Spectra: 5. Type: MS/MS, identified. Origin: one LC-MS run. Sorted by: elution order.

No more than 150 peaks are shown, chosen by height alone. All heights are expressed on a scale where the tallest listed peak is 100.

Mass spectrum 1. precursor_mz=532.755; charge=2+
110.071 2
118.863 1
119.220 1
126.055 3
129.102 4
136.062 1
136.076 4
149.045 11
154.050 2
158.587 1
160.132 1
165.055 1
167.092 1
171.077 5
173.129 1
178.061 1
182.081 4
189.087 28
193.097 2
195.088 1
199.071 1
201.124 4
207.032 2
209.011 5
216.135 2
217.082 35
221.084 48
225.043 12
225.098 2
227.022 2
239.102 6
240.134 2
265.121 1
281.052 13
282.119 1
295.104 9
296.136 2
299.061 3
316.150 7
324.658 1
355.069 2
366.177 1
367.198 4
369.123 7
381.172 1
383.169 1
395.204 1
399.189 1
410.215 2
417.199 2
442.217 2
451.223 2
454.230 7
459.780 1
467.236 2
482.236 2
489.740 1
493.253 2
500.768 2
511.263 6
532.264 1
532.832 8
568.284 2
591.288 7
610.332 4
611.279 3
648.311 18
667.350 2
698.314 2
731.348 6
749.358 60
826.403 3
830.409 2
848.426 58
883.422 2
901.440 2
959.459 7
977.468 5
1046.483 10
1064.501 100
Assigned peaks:
  1064.501 prec
  749.358 y7
  848.426 y8
  217.082 b2
  189.087 a2
  648.311 y6
  591.288 y5
  454.230 y4
  316.150 b3
  959.459 y9-H2O
  731.348 y7-H2O
  239.102 y2
  977.468 y9
  201.124 int. VT
  182.081 y1
  136.076 imm. Y
  367.198 y3
  826.403 b8
  611.279 b6
  442.217 b9²⁺
  417.199 b4
  110.071 imm. H
  883.422 b9
  830.409 y8-H2O
  410.215 int. GHSK
  216.135 int. SK
  698.314 b7
  296.136 int. TGH
  225.098 int. HS
  399.189 b4-H2O
  383.169 int. TGHS
  282.119 int. GHS
  324.658 y6²⁺
  395.204 int. VTGH
  199.071 b2-H2O
  195.088 int. GH
  173.129 int. VT-CO
  366.177 y7-H2O²⁺
  167.092 int. GH-CO
Peptide: SEVTGHSKGY
Reliability: 0.99
Monoisotopic mass: 1063.4934 Da
Bonds covered: 9 of 9

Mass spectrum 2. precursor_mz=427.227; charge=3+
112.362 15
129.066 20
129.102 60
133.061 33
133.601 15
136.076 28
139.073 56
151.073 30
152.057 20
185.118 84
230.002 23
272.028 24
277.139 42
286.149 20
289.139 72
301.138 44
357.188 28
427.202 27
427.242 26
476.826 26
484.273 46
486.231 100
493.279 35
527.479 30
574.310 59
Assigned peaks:
  486.231 b4
  574.310 b9²⁺
  133.061 y1
  136.076 imm. Y
  357.188 b3
  286.149 b2
Peptide: REAELKKEYN
Reliability: 0.99
Monoisotopic mass: 1278.6568 Da
Bonds covered: 4 of 9

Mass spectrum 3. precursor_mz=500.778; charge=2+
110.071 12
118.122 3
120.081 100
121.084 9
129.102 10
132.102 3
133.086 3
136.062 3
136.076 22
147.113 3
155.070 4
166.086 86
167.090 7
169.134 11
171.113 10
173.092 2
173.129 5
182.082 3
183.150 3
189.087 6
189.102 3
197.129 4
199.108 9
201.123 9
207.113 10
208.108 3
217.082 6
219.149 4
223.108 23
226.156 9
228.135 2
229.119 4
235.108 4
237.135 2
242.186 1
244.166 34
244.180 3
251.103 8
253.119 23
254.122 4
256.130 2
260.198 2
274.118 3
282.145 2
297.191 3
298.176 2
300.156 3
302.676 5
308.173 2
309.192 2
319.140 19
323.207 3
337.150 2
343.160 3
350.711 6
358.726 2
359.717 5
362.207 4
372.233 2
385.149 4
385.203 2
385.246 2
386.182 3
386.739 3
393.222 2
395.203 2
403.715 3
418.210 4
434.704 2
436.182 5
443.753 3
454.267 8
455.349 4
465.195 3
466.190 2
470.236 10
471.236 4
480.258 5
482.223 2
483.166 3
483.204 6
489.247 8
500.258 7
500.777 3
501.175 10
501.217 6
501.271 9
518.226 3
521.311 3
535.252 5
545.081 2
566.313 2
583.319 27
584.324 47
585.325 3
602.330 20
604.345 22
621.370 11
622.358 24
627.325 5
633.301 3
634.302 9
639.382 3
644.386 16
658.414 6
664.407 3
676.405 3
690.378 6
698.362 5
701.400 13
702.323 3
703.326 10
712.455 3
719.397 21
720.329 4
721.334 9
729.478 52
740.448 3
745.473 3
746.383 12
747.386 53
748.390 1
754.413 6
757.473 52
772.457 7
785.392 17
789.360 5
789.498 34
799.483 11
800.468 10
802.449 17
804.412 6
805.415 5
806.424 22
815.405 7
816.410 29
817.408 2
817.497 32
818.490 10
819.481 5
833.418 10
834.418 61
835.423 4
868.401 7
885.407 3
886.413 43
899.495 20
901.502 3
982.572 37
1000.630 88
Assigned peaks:
  136.076 imm. Y
  602.330 y5
  899.495 y8
  319.140 y2
  802.449 y7
  701.400 y6
  110.071 imm. H
  171.113 a2
  199.108 b2
  489.247 y4
  819.481 b8
  418.210 y3
  471.236 y4-H2O
  664.407 b7-H2O
  182.082 y1
  500.777 prec²⁺
  300.156 b3
  282.145 b3-H2O
Peptide: TPTVIAVHY
Reliability: 0.90
Monoisotopic mass: 999.5389 Da
Bonds covered: 8 of 8

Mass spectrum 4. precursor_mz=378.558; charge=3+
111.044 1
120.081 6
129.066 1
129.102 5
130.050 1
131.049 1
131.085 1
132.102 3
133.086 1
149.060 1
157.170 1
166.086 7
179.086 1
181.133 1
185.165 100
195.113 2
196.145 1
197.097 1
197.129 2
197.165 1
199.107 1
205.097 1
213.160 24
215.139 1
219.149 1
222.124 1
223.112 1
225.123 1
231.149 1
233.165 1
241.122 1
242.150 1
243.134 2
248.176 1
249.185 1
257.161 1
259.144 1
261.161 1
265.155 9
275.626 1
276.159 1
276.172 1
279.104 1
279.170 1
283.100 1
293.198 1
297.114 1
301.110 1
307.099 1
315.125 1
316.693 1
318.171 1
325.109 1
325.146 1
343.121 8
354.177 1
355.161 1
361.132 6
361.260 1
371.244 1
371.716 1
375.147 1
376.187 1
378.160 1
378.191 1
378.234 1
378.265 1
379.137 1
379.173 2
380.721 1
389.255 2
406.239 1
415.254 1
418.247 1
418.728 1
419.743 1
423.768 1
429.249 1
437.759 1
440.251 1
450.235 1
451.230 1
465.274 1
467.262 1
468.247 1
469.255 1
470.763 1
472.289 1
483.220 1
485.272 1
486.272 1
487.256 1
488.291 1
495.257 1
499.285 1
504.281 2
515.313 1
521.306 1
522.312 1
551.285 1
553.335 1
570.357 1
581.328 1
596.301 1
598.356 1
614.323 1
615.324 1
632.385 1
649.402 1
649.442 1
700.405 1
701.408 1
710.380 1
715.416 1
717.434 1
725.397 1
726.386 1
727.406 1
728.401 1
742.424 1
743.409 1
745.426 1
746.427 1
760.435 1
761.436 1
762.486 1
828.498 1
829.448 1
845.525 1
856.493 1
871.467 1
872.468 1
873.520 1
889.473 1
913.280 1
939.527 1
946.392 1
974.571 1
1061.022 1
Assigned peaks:
  120.081 imm. F
  132.102 y1
  504.281 b4
  243.134 y2-H2O
  389.255 b3
  760.435 b6
  743.409 b6-NH3
  845.525 a7
  856.493 b7-NH3
  742.424 b6-H2O
  371.244 b3-H2O
  380.721 b6²⁺
  259.144 b2-NH3
  361.260 a3
  873.520 b7
  276.172 b2
  371.716 b6-H2O²⁺
  487.256 b4-NH3
  248.176 a2
  316.693 b5²⁺
  761.436 b6 iso1
Peptide: KFIDKQLEL
Reliability: 0.90
Monoisotopic mass: 1132.6492 Da
Bonds covered: 7 of 8

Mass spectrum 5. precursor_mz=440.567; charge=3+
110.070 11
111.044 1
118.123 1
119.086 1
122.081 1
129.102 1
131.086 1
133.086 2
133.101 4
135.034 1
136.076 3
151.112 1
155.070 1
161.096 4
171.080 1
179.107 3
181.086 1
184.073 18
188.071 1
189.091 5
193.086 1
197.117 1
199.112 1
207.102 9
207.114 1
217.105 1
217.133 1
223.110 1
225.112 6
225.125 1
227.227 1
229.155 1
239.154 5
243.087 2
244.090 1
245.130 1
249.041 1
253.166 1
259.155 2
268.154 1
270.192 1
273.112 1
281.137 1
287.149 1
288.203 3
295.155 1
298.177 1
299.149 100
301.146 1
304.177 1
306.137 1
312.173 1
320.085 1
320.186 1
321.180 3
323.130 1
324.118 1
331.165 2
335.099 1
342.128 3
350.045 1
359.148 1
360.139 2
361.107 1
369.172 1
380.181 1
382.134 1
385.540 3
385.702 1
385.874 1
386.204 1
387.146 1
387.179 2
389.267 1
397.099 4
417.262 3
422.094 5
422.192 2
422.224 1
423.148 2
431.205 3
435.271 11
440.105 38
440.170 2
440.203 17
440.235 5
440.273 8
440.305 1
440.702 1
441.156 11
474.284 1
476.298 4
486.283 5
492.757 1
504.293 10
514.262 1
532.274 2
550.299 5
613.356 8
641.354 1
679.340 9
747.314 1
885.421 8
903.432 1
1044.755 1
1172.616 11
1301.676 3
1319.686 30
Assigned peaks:
  1319.686 prec
  110.070 imm. H
  435.271 y3
  504.293 b4
  679.340 y5
  613.356 a5
  885.421 b7
  550.299 y4
  486.283 b4-H2O
  476.298 a4
  321.180 b5²⁺
  417.262 b3
  331.165 y5-H2O²⁺
  304.177 b2
  514.262 int. EDLR
  641.354 b5
  287.149 b2-NH3
  312.173 b5-H2O²⁺
  903.432 y7
  389.267 a3
  385.702 b6²⁺
  382.134 int. HED
Peptide: RFLSHEDLRF
Reliability: 0.99
Monoisotopic mass: 1318.6782 Da
Bonds covered: 6 of 9

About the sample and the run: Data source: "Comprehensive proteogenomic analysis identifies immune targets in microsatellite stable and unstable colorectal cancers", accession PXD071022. The origin of the sample is Homo sapiens. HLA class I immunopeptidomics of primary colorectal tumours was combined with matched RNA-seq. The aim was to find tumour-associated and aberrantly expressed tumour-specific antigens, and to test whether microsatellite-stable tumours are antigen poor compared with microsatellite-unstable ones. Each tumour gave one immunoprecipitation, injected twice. Sample conditions: material: primary tumor tissue (sigmoid colon); clinical group: colon adenocarcinoma; extract: HLA class I peptides (W6/32 immunoprecipitation). A protease was not used on the sample before the peptides were measured. Spectrometer: Orbitrap Ascend.